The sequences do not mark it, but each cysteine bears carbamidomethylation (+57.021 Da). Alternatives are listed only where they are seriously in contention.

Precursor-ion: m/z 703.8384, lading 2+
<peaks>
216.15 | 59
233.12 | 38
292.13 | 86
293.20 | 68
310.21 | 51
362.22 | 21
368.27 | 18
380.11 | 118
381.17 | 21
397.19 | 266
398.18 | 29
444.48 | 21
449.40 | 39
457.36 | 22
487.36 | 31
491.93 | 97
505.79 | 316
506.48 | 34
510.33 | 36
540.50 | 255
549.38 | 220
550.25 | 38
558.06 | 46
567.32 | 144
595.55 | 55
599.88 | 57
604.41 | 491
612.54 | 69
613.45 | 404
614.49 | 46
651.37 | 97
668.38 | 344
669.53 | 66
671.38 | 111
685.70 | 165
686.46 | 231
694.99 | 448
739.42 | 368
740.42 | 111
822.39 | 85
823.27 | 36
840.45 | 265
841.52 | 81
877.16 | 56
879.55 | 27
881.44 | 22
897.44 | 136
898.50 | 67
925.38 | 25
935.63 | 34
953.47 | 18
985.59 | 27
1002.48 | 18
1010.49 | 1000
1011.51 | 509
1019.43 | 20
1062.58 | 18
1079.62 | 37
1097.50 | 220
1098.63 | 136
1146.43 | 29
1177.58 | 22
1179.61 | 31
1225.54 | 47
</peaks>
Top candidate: [Delta:H(2)C(2)]-AYQHGGVTGLSQY (60%)
Observed mass: 1405.662 Da
Peak identities: 233.12 [a(2)], 292.13 [y(2)-H2O], 310.21 [y(2)], 380.11 [y(3)-NH3], 381.17 [y(3)-NH3 M+1], 397.19 [y(3)], 398.18 [y(3) M+1], 505.79 [b(10)++], 510.33 [y(4)], 549.38 [b(11)++ or y(5)-H2O], 567.32 [y(5)], 613.45 [b(12)++], 651.37 [y(6)-NH3], 668.38 [y(6)], 669.53 [y(6) M+1], 694.99 [precursor-H2O++], 739.42 [b(7)], 740.42 [b(7) M+1], 822.39 [b(8)-H2O], 823.27 [b(8)-H2O M+1], 840.45 [b(8)], 841.52 [b(8) M+1], 879.55 [b(9)-H2O], 881.44 [y(9)], 897.44 [b(9)], 898.50 [b(9) M+1], 1010.49 [b(10)], 1011.51 [b(10) M+1], 1079.62 [b(11)-H2O], 1097.50 [b(11)], 1098.63 [b(11) M+1], 1146.43 [y(11)], 1225.54 [b(12)]

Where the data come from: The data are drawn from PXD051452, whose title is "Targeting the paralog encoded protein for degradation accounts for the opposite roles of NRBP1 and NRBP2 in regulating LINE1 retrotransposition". Species of origin: Homo sapiens. Digestion enzyme: trypsin. Fragment masses are of low resolution, good to about 0.5 m/z.